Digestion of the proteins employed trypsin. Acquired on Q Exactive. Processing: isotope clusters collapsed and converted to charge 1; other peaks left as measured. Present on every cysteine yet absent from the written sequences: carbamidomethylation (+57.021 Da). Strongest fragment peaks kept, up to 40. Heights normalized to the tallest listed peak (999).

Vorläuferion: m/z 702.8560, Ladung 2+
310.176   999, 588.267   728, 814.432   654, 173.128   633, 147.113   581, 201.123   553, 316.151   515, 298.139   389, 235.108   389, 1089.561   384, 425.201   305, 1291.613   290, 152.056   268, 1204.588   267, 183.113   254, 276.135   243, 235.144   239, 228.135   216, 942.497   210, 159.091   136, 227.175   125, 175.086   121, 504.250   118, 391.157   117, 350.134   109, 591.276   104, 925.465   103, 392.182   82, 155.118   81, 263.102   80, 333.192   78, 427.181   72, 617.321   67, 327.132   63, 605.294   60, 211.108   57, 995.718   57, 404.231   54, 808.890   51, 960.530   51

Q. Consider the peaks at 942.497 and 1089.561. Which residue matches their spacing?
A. The gap equals 147.064 and corresponds to phenylalanine (F), which has a residue mass of 147.068.

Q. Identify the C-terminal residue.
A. K, lysine.

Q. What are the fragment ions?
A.
147.113: y1 +K
310.176: y2 +Y
425.201: y3 +D
588.267: y4 +Y
814.432: y6 +LL
942.497: y7 +Q
1089.561: y8 +F
1204.588: y9 +D
1291.613: y10 +S
201.123: b2 +LS
316.151: b3 +D
591.276: b5 +FQ
925.465: y7-NH3
183.113: b2-H2O
298.139: b3-H2O
173.128: a2
227.175: LL internal
235.108: DF-CO internal
263.102: DF internal
276.135: FQ internal
350.134: SDF internal
392.182: LYD internal

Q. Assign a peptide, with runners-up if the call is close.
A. {"LSDFQLLYDYK": "99%"}

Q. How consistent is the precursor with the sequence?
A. Against the calculated m/z of 702.8559, the error is +0.1 ppm.

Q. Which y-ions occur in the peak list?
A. y1, y2, y3, y4, y6, y7, y8, y9 and y10.